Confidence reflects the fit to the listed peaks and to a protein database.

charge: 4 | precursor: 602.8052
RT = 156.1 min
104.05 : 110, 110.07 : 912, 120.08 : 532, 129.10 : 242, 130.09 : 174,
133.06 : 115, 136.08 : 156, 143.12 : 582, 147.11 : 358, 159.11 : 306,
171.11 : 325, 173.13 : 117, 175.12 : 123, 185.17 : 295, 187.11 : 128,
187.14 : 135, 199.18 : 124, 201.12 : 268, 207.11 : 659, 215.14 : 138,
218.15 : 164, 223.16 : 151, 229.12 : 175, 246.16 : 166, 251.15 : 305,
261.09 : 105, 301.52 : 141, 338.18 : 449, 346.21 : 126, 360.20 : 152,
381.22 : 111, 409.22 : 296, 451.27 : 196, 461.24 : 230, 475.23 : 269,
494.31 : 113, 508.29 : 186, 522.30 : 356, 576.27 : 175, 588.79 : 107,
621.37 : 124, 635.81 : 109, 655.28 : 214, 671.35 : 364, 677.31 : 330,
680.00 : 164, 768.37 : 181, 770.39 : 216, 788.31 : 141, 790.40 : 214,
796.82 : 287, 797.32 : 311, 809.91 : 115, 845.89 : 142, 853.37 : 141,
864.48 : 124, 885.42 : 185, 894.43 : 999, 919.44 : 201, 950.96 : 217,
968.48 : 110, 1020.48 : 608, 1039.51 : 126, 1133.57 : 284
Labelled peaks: 894.43 -> y16^2 | 110.07 -> immonium H | 1020.48 -> y9 | 143.12 -> a2 | 120.08 -> immonium F | 338.18 -> int SLH | 671.35 -> y12^2 | 147.11 -> y1 | 677.31 -> y6 | 171.11 -> b2 | 251.15 -> int LH | 409.22 -> int ASLH | 1133.57 -> y10 | 201.12 -> y2-NH3 | 129.10 -> y1-H2O | 461.24 -> y4 | 950.96 -> y17^2 | 770.39 -> y21^3 | 790.40 -> y7 | 919.44 -> y8 | 451.27 -> int SLHL | 508.29 -> b5 | 885.42 -> y16-H2O^2 | 576.27 -> y5 | 130.09 -> y1-NH3 | 218.15 -> y2 | 680.00 -> y18^3 | 223.16 -> int LH-CO | 845.89 -> y15^2 | 215.14 -> int LT | 187.14 -> int LT-CO | 346.21 -> y3 | 621.37 -> b6 | 809.91 -> b15^2 | 635.81 -> y11^2
Proposed peptide: VASLHLPSFDAHLTELTDDQAK [firm]
Mods: none | Intensity explained: 65% | Cleavages seen: 18 of 21 | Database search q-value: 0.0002 | Neutral mass: 2407.192 Da | Peptide ends: one end was not made by the enzyme

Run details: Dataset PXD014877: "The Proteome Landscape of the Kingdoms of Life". Recorded for this sample: organism: Gallus gallus; fraction: high-pH fraction 7. Enzyme: trypsin. Peptides were fragmented with HCD and the spectra were recorded on Q Exactive.